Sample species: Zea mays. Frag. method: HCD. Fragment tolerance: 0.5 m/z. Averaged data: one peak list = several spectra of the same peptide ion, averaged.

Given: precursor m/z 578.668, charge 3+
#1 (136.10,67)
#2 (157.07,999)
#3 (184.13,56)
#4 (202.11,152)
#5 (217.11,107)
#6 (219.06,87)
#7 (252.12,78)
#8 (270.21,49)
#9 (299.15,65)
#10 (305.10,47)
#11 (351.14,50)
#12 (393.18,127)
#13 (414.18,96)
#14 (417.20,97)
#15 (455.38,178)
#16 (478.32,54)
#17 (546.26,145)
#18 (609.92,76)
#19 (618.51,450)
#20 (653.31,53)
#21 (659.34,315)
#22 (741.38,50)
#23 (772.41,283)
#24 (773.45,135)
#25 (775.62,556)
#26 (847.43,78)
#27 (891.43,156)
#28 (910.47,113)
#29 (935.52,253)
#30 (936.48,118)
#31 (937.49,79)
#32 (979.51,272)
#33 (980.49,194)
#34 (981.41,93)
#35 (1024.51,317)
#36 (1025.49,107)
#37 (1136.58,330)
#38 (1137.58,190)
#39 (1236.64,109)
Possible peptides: {"AINSLVLNHLIEELR": "99%"}
Modifications: none; Formula: C77H132N22O23; Calculated monoisotopic mass: 1732.9836 Da; Explained intensity: 58%; Backbone bonds with an ion: 9 of 14
Peak identities: 417.20 [y3] | 546.26 [y4] | 659.34 [y5] | 772.41 [y6] | 455.38 [y7^2+] | 1136.58 [y9] | 618.51 [y10^2+] | 775.62 [y13^2+] | 299.15 [b3] | 270.21 [y2-18] | 891.43 [y7-18] | 157.07 [a2 or y1-18] | 773.45 [y6 iso1] | 1137.58 [y9 iso1]